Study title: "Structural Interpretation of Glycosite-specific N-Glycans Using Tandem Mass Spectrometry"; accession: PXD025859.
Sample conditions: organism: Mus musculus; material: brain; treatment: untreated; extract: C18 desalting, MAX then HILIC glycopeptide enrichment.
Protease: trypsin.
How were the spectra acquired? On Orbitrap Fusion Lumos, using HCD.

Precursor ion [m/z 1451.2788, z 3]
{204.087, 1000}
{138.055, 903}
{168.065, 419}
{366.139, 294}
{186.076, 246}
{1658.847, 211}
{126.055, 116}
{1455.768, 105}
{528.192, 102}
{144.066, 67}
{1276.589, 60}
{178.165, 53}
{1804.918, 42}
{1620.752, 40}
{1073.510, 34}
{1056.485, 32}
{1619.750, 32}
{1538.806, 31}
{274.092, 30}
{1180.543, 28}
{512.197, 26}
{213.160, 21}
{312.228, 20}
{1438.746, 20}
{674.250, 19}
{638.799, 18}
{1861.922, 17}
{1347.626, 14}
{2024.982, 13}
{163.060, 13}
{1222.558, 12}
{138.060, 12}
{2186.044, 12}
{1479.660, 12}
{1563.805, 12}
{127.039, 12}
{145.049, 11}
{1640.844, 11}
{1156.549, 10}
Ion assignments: HexNAc fragment oxonium 138.06; HexNAc fragment oxonium 144.07; HexNAc-2H2O oxonium 168.07; HexNAc-H2O oxonium 186.08; HexNAc oxonium 204.09; b2 213.16; NeuAc-H2O oxonium 274.09; b3 312.23; HexHexNAc oxonium 366.14; HexHexNAcFuc oxonium 512.20; Hex2HexNAc oxonium 528.19; y10-NH3 1056.49; y10 1073.51; Y0 1455.77; Y1 1658.85; Y1+Fuc 1804.92; Y2 1861.92; Y4 2186.04
Sequence: VLVAPPSEEANTTK carrying about 2895 Da of N-glycan of unsettled composition, taking the precursor as the M+1 isotope peak, good